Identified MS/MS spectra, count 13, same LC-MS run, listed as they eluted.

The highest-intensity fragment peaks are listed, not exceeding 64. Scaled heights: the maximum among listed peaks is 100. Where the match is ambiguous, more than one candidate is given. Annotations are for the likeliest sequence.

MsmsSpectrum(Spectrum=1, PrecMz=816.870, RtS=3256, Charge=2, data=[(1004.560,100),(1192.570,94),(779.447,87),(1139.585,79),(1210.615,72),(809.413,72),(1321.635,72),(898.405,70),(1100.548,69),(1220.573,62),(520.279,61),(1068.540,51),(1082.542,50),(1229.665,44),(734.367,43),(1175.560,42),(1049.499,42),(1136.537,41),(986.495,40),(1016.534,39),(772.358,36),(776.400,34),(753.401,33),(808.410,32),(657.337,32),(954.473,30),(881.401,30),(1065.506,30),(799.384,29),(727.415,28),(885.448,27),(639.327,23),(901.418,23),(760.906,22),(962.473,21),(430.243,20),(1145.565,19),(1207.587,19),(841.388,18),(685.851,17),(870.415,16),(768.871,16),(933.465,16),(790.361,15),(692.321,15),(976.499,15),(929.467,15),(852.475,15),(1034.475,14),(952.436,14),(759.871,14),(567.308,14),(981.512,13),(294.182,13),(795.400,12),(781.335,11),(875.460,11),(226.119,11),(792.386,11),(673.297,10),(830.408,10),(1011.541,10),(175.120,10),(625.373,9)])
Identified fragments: {"y2 +FK": 294.182, "y4 +PE": 520.279, "y5 +H": 657.337, "y6 +D": 772.358, "y7 +I": 885.448, "y8 +T": 986.495, "y9 +N": 1100.548, "y5-18": 639.327}
Possible peptides:
  MDGTQNTIDHPEFK, confident
Elemental formula: C69H105N19O25S | Monoisotopic mass: 1631.7250 Da | Neutral mass: 1631.725 Da | Order taken from the database: M1-Q5, P11-E12, F13-K14

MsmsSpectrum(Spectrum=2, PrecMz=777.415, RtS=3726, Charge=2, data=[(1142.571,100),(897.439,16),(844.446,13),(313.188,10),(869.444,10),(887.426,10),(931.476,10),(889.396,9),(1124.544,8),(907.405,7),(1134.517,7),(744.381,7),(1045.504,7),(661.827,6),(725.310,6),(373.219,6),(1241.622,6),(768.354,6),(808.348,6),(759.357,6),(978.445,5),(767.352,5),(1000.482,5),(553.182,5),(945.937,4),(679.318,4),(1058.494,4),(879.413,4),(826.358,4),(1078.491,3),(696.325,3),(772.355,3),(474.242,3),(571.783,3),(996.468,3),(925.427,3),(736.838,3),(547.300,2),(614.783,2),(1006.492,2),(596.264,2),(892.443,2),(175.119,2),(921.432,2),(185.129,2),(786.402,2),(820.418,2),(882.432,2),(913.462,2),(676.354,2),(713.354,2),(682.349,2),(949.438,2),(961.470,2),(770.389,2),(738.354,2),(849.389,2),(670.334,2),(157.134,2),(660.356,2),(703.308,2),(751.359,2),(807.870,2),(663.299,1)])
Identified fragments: {"y5": 547.300, "y6 +E": 676.354, "y8 +PA": 844.446, "y9 +S": 931.476, "y10 +N": 1045.504, "y11 +P": 1142.571, "y11^2": 571.783, "y12 +V": 1241.622, "b2 +AL": 185.129, "b3 +Q": 313.188, "y9-18": 913.462, "y11-18": 1124.544, "a2": 157.134, "int. PNSPAE": 596.264}
Possible peptides:
  ALQVPNSPAEETVAK, confident
Elemental formula: C67H112N18O24 | Monoisotopic mass: 1552.8097 Da | Neutral mass: 1552.815 Da | Order taken from the database: A1-L2, P8-A9, E11-K15

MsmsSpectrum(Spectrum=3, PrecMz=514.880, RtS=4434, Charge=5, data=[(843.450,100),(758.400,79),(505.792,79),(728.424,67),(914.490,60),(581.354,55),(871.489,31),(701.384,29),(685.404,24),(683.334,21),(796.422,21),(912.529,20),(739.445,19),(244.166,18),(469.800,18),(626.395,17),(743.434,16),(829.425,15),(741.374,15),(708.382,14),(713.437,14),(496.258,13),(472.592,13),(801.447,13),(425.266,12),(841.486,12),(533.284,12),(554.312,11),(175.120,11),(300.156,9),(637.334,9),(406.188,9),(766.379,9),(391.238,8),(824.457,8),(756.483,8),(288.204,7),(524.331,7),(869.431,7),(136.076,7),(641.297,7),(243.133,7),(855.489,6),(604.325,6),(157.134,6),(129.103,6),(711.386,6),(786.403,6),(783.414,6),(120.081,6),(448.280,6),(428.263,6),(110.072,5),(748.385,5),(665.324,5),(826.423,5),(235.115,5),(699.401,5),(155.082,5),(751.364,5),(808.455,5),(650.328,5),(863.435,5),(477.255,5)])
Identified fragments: {"y6": 758.400, "y7 +A": 829.425, "b6": 739.445, "b7^2 +R": 448.280, "b8^2 +D": 505.792, "b9^2 +P": 554.312, "b12^2 +HGN": 708.382, "b12^3": 472.592, "b15^2 +VQV": 871.489, "y1-18": 129.103, "y4-18": 496.258, "y6-17": 741.374, "int. PHGN": 406.188, "immonium H": 110.072}
Possible peptides:
  RQLLLDRDPHGNVQVAMIHTEK, fairly confident
Elemental formula: C110H184N36O33S | Monoisotopic mass: 2569.3547 Da | Protein: Pyrophosphate--fructose 6-phosphate 1-phosphotransferase (BN1205_067980, B9Q857) | Protein's organism: Toxoplasma gondii | Neutral mass: 2569.364 Da | Order taken from the database: R1-D6, H10-N12, V13-V15, M17-K22

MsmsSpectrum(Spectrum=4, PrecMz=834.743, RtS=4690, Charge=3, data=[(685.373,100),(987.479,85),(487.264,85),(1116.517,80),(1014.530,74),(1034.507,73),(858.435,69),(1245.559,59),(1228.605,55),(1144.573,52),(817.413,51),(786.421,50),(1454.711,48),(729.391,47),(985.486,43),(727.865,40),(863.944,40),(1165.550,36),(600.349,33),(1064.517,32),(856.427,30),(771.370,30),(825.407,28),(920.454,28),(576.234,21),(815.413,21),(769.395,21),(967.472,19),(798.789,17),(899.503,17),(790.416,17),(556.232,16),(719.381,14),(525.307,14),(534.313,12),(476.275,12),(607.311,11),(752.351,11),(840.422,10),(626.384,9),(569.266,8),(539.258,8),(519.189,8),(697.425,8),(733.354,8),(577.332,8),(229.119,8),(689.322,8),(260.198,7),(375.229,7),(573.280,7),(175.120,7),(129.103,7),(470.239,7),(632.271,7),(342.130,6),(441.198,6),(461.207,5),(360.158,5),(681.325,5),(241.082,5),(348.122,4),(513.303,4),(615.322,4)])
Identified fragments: {"y1 +R": 175.120, "y4 +PQS": 487.264, "y5 +L": 600.349, "y6 +E": 729.391, "y7 +E": 858.435, "y8 +E": 987.479, "y9 +E": 1116.517, "y10 +E": 1245.559, "b5": 513.303, "b6 +I": 626.384, "b7 +A": 697.425, "b12": 1144.573, "y4-17": 470.239, "y7-18": 840.422}
Possible peptides:
  VKEGVIAAM[Oxidation]GGDLEEEEELPQSR, confident
Elemental formula: C104H172N28O41S | Monoisotopic mass: 2501.1955 Da | Protein: Hsp70-Hsp90 organising protein (BN1205_055940, V4Z8C9) | Protein's organism: Toxoplasma gondii | Neutral mass: 2501.207 Da | Order taken from the database: V1-V5, A8-D12, P20-S22

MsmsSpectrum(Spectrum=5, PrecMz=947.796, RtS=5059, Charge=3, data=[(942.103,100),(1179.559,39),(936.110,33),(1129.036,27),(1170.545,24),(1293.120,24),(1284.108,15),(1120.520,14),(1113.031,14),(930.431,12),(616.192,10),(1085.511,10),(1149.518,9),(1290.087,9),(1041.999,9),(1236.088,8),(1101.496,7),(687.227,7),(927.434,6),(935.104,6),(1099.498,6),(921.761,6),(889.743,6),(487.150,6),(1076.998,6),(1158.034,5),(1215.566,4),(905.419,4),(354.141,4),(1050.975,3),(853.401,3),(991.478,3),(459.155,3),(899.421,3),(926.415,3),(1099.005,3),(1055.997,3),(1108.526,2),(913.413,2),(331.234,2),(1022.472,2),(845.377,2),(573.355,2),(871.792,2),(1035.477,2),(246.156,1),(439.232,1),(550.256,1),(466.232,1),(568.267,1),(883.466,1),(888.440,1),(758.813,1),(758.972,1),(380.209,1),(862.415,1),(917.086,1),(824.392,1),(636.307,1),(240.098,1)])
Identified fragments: {"y2 +AR": 246.156, "y6^2": 380.209, "y7 +E": 888.440, "y13^2": 853.401, "y15^2 +LY": 991.478, "y17^2 +ST": 1085.511, "y18^2 +S": 1129.036, "y19^2 +T": 1179.559, "y20^2 +L": 1236.088, "y21^2 +N": 1293.120, "y21^3": 862.415, "b17^2": 1041.999, "y14-17^2": 926.415, "y17-17^2": 1076.998, "y18-17^2": 1120.520, "y19-18^2": 1170.545, "y21-18^2": 1284.108, "b2-17": 240.098, "b3-17": 354.141, "b4-18": 466.232, "b5-17": 568.267, "b21-17^2": 1290.087, "parent-17^3": 942.103}
Possible peptides:
  QQNLTSSTLYFQC[Carbamidomethyl]RPEEERVEAR, fairly confident
Elemental formula: C119H189N37O42S | Monoisotopic mass: 2840.3512 Da | Protein: SAG-related sequence protein SRS48K (TGVEG_441960, V4YIR2) | Protein's organism: Toxoplasma gondii | Neutral mass: 2840.366 Da | Order taken from the database: S7-T8, L9-Y10, F11-E16, E18-E21, A22-R23

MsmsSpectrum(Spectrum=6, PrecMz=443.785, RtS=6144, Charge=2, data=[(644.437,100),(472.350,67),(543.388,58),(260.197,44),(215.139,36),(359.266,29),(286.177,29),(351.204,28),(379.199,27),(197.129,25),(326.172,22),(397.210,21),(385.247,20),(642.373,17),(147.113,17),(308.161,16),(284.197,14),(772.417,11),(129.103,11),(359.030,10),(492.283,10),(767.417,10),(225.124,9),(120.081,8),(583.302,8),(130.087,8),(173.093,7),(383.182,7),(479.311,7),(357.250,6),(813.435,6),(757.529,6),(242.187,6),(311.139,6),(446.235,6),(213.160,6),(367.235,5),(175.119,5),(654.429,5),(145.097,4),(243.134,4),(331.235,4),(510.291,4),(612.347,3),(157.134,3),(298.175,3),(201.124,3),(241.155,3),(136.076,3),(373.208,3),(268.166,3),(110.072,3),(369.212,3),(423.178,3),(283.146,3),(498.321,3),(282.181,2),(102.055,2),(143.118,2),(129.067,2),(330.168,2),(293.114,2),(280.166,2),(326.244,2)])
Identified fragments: {"y1 +K": 147.113, "y2 +L": 260.197, "y3 +V": 359.266, "y4 +L": 472.350, "y5 +A": 543.388, "y6 +T": 644.437, "b2 +EL": 243.134, "y1-18": 129.103, "y1-17": 130.087, "y2-18": 242.187, "b2-18": 225.124, "b3-18": 326.172, "b4-18": 397.210, "b5-18": 510.291, "a1": 102.055, "a2": 215.139, "int. TA-28": 145.097, "int. TA": 173.093, "int. LV": 213.160, "int. LTA-18": 268.166, "int. ALV": 284.197, "int. LTA": 286.177, "int. LVL": 326.244, "int. TALV": 385.247}
Possible peptides:
  ELTALVLK, confident
Elemental formula: C41H75N9O12 | Monoisotopic mass: 885.5535 Da | Protein: Uncharacterized protein (BN1205_103255, A0A0F7USK3) | Protein's organism: Toxoplasma gondii | Neutral mass: 885.555 Da | Order taken from the database: E1-L2

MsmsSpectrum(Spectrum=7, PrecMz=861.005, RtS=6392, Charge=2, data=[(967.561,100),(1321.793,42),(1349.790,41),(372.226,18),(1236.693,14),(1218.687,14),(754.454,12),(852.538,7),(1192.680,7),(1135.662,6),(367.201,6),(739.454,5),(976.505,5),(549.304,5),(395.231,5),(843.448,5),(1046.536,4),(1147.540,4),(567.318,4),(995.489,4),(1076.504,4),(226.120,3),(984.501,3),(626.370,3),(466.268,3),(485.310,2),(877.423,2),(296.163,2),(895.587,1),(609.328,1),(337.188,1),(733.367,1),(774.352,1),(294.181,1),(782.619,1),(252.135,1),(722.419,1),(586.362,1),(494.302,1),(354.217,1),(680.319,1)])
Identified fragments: {"y3 +PQK": 372.226, "y4 +L": 485.310, "y5 +T": 586.362, "y7 +PA": 754.454, "b6": 626.370, "b7 +I": 739.454, "b8 +L": 852.538, "b9 +D": 967.561, "b11 +PA": 1135.662, "b12 +T": 1236.693, "b13 +L": 1349.790, "y3-18": 354.217, "b6-17": 609.328, "b7-17": 722.419, "b12-18": 1218.687, "a13": 1321.793, "int. PQ": 226.120}
Possible peptides:
  LRGEAVILDPATLPQK, fairly confident
Elemental formula: C77H133N21O23 | Monoisotopic mass: 1719.9883 Da | Protein: Cytochrome c oxidase, putative (BN1205_039200, B6KPB2) | Protein's organism: Toxoplasma gondii | Neutral mass: 1719.995 Da | Order taken from the database: L1-V6, P10-A11, P14-K16

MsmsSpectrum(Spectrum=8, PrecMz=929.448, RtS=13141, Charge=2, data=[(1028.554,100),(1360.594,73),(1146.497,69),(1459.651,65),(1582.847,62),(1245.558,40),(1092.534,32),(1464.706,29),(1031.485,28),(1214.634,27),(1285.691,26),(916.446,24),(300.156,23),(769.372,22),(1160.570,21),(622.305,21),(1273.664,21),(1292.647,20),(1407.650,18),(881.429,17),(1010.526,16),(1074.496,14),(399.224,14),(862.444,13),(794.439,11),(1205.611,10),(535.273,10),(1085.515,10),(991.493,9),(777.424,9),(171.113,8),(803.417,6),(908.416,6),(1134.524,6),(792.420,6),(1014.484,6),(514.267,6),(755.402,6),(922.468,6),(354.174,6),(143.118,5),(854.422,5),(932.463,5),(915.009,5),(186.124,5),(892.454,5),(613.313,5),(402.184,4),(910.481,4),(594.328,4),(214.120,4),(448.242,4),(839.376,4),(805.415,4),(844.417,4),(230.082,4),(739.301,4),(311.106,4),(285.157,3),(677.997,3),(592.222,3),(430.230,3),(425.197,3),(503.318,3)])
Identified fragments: {"y4": 448.242, "y5 +S": 535.273, "y6 +S": 622.305, "y7 +F": 769.372, "y8 +F": 916.446, "y10 +DD": 1146.497, "y11 +V": 1245.558, "y12 +D": 1360.594, "y13 +V": 1459.651, "b2 +AV": 171.113, "b3 +E": 300.156, "b4 +V": 399.224, "b6 +VD": 613.313, "y4-18": 430.230, "a2": 143.118}
Possible peptides:
  AVEVVDVDDFFSSSVDK, confident
Elemental formula: C82H124N18O31 | Monoisotopic mass: 1856.8680 Da | Protein: Replication factor C subunit 1 (BN1205_062100, B9Q6N4) | Protein's organism: Toxoplasma gondii | Neutral mass: 1856.881 Da | Order taken from the database: A1-V2, S14-K17
Probable co-eluting peptide: NVASVC[Carbamidomethyl]LQIGYPTVASVPHSIINGYK, charge 3, m/z 929.82; its peaks: b2 214.120, b3 285.157, y5 594.328, y7 794.439, y9 1028.554, y12 1285.691

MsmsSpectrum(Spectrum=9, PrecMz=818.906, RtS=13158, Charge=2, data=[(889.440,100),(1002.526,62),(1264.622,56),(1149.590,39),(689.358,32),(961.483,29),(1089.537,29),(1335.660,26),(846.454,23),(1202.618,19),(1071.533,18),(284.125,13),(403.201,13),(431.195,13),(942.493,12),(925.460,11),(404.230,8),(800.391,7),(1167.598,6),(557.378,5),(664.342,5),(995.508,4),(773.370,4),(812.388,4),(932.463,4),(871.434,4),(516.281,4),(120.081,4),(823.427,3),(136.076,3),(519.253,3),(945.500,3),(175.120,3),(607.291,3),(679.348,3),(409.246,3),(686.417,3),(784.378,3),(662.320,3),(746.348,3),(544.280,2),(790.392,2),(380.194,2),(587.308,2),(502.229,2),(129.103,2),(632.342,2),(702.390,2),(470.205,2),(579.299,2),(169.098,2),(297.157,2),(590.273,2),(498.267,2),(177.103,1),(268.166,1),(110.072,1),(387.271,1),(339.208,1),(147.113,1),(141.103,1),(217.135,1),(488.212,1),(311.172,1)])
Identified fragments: {"y1 +R": 175.120, "y3 +QT": 404.230, "y4 +D": 519.253, "y5 +L": 632.342, "y6 +G": 689.358, "y8 +AE": 889.440, "y9 +I": 1002.526, "y10 +F": 1149.590, "y11 +D": 1264.622, "y12 +A": 1335.660, "y14^2 +FP": 790.392, "b5": 488.212, "y4-17": 502.229, "y7-18": 800.391, "y8-18": 871.434, "b5-18": 470.205, "a2": 177.103, "int. PA-28": 141.103, "int. PA": 169.098, "int. PAD": 284.125, "int. FPAD": 431.195, "int. PADFI": 544.280, "immonium F": 120.081}
Possible peptides:
  GFPADFIAEGLDQTR, confident
Elemental formula: C73H109N19O24 | Monoisotopic mass: 1635.7893 Da | Neutral mass: 1635.797 Da | Order taken from the database: F2-P3, A8-E9, Q13-T14
Probable co-eluting peptide: QNLSKEELIAELQDC[Carbamidomethyl]EGLIVR, charge 3, m/z 819.76; its peaks: y3 387.271, y5 557.378, y7 846.454, b8 942.493, y8 961.483, y9 1089.537, y10 1202.618

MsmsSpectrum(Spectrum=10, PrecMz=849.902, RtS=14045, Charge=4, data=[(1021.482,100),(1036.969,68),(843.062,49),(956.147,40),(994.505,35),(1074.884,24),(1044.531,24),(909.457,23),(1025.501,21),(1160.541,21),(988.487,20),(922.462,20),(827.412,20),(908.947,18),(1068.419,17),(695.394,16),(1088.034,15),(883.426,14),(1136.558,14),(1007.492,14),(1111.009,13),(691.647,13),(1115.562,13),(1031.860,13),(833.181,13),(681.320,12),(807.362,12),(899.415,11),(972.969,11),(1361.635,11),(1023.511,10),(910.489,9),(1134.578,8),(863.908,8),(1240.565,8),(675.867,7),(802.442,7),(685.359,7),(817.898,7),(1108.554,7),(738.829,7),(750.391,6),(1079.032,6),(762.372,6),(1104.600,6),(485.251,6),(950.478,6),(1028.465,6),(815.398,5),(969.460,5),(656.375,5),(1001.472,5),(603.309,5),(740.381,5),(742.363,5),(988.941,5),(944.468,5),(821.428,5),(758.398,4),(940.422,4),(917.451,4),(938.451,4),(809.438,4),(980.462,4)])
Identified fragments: {"y5": 603.309, "y7 +AK": 802.442, "y8 +D": 917.451, "y9 +A": 988.487, "y12 +EED": 1361.635, "y12^2": 681.320, "y13^2 +D": 738.829, "y14^2 +H": 807.362, "y15^2 +L": 863.908, "y16^2 +A": 899.415, "y17^2 +F": 972.969, "y18^2 +P": 1021.482, "y20^2 +II": 1134.578, "b22^2": 1240.565}
Possible peptides:
  VFGPETYM[Oxidation]TSIIPFALHDEEDADAKLEGER, fairly confident
Elemental formula: C150H226N36O52S | Monoisotopic mass: 3395.5868 Da | Protein: ATP citrate synthase (BN1205_064300, B9Q7D3) | Protein's organism: Toxoplasma gondii | Neutral mass: 3395.579 Da | Order taken from the database: V1-S10, E19-D21, A24-K25, L26-R30

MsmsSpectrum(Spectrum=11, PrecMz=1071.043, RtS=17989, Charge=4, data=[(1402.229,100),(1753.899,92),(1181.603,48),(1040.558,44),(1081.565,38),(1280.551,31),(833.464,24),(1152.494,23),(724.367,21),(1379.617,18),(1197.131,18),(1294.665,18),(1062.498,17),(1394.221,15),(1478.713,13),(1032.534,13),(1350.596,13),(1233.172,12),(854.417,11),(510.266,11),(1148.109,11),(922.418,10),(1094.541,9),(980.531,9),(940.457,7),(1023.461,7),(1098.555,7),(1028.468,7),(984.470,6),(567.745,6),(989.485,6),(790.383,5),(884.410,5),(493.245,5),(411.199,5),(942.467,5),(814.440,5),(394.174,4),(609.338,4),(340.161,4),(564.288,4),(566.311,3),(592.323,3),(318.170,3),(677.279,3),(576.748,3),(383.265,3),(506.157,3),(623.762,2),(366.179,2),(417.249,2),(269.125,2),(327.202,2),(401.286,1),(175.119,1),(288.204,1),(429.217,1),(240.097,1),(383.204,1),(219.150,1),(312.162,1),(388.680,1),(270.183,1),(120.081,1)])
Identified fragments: {"y1 +R": 175.119, "y2 +L": 288.204, "y3 +L": 401.286, "y7": 833.464, "y8 +F": 980.531, "y10 +SN": 1181.603, "y15": 1753.899, "y18^2 +PTK": 1040.558, "y21^2 +VVD": 1197.131, "y26^2": 1402.229, "b4": 417.249, "b5 +M[Oxidation]": 564.288, "b9": 1023.461, "b10 +E": 1152.494, "b11 +Q": 1280.551, "b12 +V": 1379.617, "a2": 219.150, "int. PGN": 269.125, "int. VAV": 270.183, "int. QVV": 327.202, "int. PGNA": 340.161, "int. PGNAA": 411.199, "int. M[Oxidation]END": 506.157, "int. PGNAAV": 510.266, "immonium F": 120.081}
Possible peptides:
  FVAVM[Oxidation]ENDTEQVVPGNAAVVDPTKPFSQLSNFGNNFLLR, fairly confident
Elemental formula: C191H294N50O60S | Monoisotopic mass: 4280.1212 Da | Neutral mass: 4280.143 Da | Order taken from the database: F1-V4, E6-T9, P14-A18, V19-D21, P22-K24, P25-L29, S30-N31, G33-F36

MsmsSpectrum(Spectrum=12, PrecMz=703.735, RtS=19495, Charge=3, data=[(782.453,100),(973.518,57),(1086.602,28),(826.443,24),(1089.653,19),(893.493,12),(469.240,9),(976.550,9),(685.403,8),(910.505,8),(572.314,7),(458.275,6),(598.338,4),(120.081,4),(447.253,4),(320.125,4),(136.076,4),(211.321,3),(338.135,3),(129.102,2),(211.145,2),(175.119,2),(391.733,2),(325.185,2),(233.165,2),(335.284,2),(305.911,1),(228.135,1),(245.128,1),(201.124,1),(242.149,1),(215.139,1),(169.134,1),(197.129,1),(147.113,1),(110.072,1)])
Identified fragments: {"y1 +R": 175.119, "y4 +PVS": 458.275, "y5 +N": 572.314, "y6 +L": 685.403, "y7 +P": 782.453, "y7^2": 391.733, "y8 +Q": 910.505, "b5": 598.338, "b7 +LD": 826.443, "b8 +F": 973.518, "b9 +L": 1086.602, "y2-17": 245.128, "y8-17": 893.493, "y8-17^2": 447.253, "a2": 233.165, "int. PV-28": 169.134, "int. PV": 197.129, "int. LS": 201.124, "int. PL": 211.145, "int. LN": 228.135, "int. LQ": 242.149, "int. PLN": 325.185, "immonium H": 110.072, "immonium F": 120.081}
Possible peptides:
  LFLSHLDFLLQPLNPVSR, confident
Elemental formula: C100H157N25O25 | Monoisotopic mass: 2108.1782 Da | Protein: Sec7 domain-containing protein (BN1205_023560, B6KJR6) | Protein's organism: Toxoplasma gondii | Neutral mass: 2108.183 Da | Order taken from the database: L1-H5, L6-D7, P15-S17

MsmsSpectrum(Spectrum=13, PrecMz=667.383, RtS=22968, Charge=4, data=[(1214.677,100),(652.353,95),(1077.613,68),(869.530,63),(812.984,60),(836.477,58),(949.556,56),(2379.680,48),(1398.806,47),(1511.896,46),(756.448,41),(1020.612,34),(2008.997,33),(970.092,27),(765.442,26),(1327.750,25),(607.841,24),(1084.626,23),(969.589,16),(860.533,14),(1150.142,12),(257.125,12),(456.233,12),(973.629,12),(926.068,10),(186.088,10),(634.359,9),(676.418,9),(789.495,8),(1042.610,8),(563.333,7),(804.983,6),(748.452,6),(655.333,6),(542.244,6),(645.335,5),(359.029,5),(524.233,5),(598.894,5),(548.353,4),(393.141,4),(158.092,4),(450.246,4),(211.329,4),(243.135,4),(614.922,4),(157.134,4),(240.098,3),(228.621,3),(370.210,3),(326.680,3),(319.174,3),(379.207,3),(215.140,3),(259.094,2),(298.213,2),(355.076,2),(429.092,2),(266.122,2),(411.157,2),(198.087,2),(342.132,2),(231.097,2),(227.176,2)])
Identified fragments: {"y3 +SGR": 319.174, "y4 +H": 456.233, "y4^2": 228.621, "y6 +PV": 652.353, "y6^2": 326.680, "y7 +L": 765.442, "y8 +A": 836.477, "y9 +L": 949.556, "y10 +Q": 1077.613, "y11 +H": 1214.677, "y11^2": 607.841, "y12 +L": 1327.750, "y13 +A": 1398.806, "y14 +L": 1511.896, "y14^2": 756.448, "y15^2 +L": 812.984, "y16^2 +L": 869.530, "y17^2 +L": 926.068, "y18^2 +S": 969.589, "y20^2 +ET": 1084.626, "b2 +NA": 186.088, "b3 +A": 257.125, "b4 +I": 370.210, "y16-18^2": 860.533, "b3-17": 240.098, "a2": 158.092, "int. IE-28": 215.140, "int. LL": 227.176, "int. ET": 231.097, "int. IE": 243.135, "int. EE": 259.094, "int. LLA": 298.213, "int. LHQ": 379.207, "int. ALHQ": 450.246, "y18^2+i": 970.092}
Possible peptides:
  NAAIEETSLLLLALHQLALPVHSGR, confident
Elemental formula: C119H200N34O35 | Monoisotopic mass: 2665.4915 Da | Protein: Putative vacuolar proton translocating ATPase subunit (BN1205_084120, A0A125YIQ1) | Protein's organism: Toxoplasma gondii | Neutral mass: 2665.503 Da | Order taken from the database: N1-A2, E6-T7, P20-V21, S23-R25

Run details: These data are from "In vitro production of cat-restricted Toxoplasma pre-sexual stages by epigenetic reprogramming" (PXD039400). Organisms in this study: Homo sapiens and Toxoplasma gondii RH. Experimental condition: strain: RH AP2XII-1 mAID / AP2XI-2 mAID; material: infected human foreskin fibroblast cells; genotype: AP2XII-1 and AP2XI-2 conditional double knockdown (auxin-inducible degron); treatment: indole-3-acetic acid (AP2 depletion); time: 48 h; medium: DMEM with 10% fetal bovine serum. Proteins were proteolysed with trypsin. Acquisition was done on Q Exactive HF.